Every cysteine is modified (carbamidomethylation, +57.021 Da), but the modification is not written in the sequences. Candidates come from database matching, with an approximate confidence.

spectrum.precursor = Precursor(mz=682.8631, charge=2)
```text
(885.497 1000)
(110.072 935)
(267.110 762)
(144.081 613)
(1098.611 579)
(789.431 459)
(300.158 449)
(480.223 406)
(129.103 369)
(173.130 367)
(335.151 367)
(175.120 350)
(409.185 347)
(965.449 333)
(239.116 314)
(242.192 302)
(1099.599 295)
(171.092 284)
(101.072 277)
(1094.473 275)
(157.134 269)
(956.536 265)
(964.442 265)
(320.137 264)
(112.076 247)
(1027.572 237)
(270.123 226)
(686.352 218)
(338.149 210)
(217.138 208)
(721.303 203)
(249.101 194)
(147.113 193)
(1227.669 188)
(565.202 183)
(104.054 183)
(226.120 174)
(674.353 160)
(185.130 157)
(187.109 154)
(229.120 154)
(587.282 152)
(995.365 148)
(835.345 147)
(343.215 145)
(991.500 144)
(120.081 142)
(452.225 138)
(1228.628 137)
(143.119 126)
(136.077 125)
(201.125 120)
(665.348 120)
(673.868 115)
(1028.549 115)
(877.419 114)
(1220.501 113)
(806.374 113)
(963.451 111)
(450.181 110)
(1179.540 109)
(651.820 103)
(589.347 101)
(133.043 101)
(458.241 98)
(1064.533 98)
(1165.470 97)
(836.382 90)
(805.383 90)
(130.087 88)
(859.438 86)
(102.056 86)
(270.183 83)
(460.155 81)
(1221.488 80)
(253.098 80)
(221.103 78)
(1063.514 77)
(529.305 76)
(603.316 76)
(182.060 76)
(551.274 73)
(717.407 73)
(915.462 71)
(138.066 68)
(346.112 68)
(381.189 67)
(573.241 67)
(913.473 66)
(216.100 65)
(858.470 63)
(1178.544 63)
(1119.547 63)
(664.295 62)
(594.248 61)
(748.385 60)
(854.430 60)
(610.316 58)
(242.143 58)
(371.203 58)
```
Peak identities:
y9: 885.497
H immonium: 110.072
b2: 267.110
y12: 1098.611
b5: 480.223
y1: 175.120
b4: 409.185
a2: 239.116
y10: 956.536
b3-18: 320.137
y11: 1027.572
b3: 338.149
b2-18: 249.101
internal PAG: 226.120
precursor-17(2+): 674.353
F immonium: 120.081
a5: 452.225
y5: 589.347
E immonium: 102.056
y7: 717.407
a4: 381.189
Best candidate: HEAAAPAGAPLGFR [99%]
Modifications: none
Formula: C61H93N19O17
Calculated mass: 1363.6997 Da
Share of listed intensity explained: 36%
Bond coverage: 7 of 13
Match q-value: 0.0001
Source protein: Protein amnionless (AMN, Q9BXJ7)
Position in protein: 394-407
Protein's organism: Homo sapiens
Observed mass: 1363.712 Da

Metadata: The biological material was derived from Homo sapiens. Experimental condition: material: kidney biopsy, formalin-fixed paraffin-embedded; clinical group: focal segmental glomerulosclerosis (children). Digestion protease: trypsin. Instrument: Q Exactive HF; fragmentation: HCD.